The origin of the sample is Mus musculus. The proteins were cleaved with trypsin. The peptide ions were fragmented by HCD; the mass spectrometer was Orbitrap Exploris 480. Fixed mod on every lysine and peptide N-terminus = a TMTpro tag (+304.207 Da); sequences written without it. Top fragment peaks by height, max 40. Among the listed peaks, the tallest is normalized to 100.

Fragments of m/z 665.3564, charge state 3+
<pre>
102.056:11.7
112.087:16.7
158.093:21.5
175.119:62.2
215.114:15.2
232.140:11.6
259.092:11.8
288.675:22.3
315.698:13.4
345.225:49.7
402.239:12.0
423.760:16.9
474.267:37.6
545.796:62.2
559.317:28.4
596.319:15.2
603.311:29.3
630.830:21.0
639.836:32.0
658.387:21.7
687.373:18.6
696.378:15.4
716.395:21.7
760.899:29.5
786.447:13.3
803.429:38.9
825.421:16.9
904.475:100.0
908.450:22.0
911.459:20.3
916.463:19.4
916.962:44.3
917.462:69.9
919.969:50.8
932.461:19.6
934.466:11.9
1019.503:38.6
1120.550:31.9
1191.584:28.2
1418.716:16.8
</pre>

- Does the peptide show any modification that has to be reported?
  No, none.

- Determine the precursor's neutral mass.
  Evaluating 3 × (m/z − 1.00728) gives 1993.047 Da.

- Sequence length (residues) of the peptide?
  A total of 15 residues.

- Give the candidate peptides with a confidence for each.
  * RDVQATDTSIEELGR, probability 99%

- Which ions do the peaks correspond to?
  102.056 imm(E), 112.087 imm(R-NH3), 158.093 y1-NH3, 175.119 y1, 215.114 y2-NH3, 232.140 y2, 259.092 internal-EE, 288.675 b2^2, 345.225 y3, 402.239 b4^2, 474.267 y4, 545.796 b7^2, 559.317 b2-NH3, 596.319 b8^2, 603.311 y5, 630.830 b9-H2O^2, 639.836 b9^2, 658.387 b3-NH3, 687.373 b10-H2O^2, 696.378 b10^2, 716.395 y6, 760.899 b11^2, 786.447 b4-NH3, 803.429 y7, 825.421 b12^2, 904.475 y8, 1019.503 y9, 1120.550 y10, 1191.584 y11, 1418.716 y13

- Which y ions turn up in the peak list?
  y1, y2, y3, y4, y5, y6, y7, y8, y9, y10, y11 and y13.

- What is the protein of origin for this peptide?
  Stomatin-like protein 2, mitochondrial (Stoml2, Q99JB2), residues 335 to 349.